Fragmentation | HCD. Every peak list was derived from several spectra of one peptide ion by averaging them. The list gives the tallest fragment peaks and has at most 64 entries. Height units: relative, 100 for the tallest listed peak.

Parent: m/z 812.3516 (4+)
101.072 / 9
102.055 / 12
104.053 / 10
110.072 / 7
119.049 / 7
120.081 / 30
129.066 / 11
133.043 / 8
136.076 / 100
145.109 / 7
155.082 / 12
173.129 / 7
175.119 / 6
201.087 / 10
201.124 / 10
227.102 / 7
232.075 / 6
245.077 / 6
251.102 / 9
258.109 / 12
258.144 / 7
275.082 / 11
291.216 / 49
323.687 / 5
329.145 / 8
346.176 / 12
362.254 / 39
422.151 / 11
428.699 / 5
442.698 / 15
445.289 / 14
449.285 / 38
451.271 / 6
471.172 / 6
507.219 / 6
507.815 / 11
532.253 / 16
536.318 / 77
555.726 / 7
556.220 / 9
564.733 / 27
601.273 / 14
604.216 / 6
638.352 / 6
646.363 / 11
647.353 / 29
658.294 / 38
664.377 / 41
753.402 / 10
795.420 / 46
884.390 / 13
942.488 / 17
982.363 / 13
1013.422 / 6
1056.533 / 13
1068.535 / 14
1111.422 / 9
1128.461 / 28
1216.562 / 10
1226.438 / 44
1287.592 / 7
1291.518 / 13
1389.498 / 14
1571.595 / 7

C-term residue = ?
Lysine (K).

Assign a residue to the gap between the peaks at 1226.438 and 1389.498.
Gap 163.060: tyrosine (Y), residue mass 163.063.

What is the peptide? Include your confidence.
(+144.10)-GTGGDS(+79.97)GPEEDYLSLGAEAC(+57.02)NFMQSSAK(+144.10), 0.98

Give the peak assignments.
y1 at 291.216; y2 at 362.254; y3 at 449.285; y4 at 536.318; y5 at 664.377; y6 at 795.420; y7 at 942.488; y8 at 1056.533; y9 at 1216.562; y10 at 1287.592; b5 at 532.253; b9 at 982.363; b11 at 1226.438; b12 at 1389.498; y5-H2O at 646.363; y5-NH3 at 647.353; y5-H2O++ at 323.687; b6-H3PO4 at 601.273; b7-H3PO4 at 658.294; b9-H3PO4 at 884.390; b11-H3PO4 at 1128.461; b12-H3PO4 at 1291.518; int. GA at 129.066; int. GP at 155.082; int. LS-CO at 173.129; int. AE at 201.087; int. LS at 201.124; int. PE at 227.102; int. AC(+57.02) at 232.075; int. ED at 245.077; int. GAE at 258.109; int. SLG at 258.144; int. C(+57.02)N at 275.082; int. GAEA at 329.145; int. C(+57.02)NF at 422.151; int. PEED at 471.172; immonium Q at 101.072; immonium E at 102.055; immonium M at 104.053; immonium F at 120.081; immonium C(cam) at 133.043; immonium Y at 136.076; whole tag at 145.109

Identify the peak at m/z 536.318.
At m/z 536.318: y4, corresponding to the last 4 residues (SSAK), charge 1+.

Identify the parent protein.
Synaptopodin-2 (Synpo2, Q91YE8), residues 714 to 741.